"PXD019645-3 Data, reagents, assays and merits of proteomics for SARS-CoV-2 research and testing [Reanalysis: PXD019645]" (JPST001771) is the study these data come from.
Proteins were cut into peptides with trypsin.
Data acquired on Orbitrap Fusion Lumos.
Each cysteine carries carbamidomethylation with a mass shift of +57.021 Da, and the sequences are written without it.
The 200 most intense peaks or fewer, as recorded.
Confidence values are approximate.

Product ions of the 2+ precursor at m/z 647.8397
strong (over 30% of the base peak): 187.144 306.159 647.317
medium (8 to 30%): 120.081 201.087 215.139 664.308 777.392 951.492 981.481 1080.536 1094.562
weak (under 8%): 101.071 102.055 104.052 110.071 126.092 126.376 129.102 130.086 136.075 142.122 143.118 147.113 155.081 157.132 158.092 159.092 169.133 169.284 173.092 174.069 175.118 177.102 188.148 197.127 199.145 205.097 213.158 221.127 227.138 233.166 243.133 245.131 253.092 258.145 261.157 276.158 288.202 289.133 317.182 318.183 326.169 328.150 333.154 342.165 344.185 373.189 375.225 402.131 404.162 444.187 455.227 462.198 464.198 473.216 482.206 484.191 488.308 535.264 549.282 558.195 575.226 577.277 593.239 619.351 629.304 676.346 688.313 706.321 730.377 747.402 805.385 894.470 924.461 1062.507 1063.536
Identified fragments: y1 +K at 147.113, y2 +E at 276.158, y3 +V at 375.225, y4 +L at 488.308, y5 +M at 619.351, y6 +Q at 747.402, y7 +F at 894.470, y8 +G at 951.492, y9 +E at 1080.536, b2 +TL at 215.139, b3 +E at 344.185, y1-H2O at 129.102, y1-NH3 at 130.086, y2-H2O at 258.145, y6-NH3 at 730.377, b2-H2O at 197.127, b3-H2O at 326.169, a2 at 187.144, internal-GFQ at 333.154, internal-QML at 373.189, internal-EGFQ at 462.198, internal-GFQM at 464.198, Q immonium at 101.071, E immonium at 102.055, M immonium at 104.052, F immonium at 120.081, a2 iso1 at 188.148
Peptide candidates:
1. TLEGFQMLVEK, 99%
PTMs: none
Formula: C58H95N13O18S
Calculated monoisotopic mass: 1293.6639 Da
Precursor error: +0.8 ppm
Matched intensity: 35%
Bonds covered: 9 of 10
Neutral mass: 1293.665 Da
Residues whose order the peaks leave open: T1-L2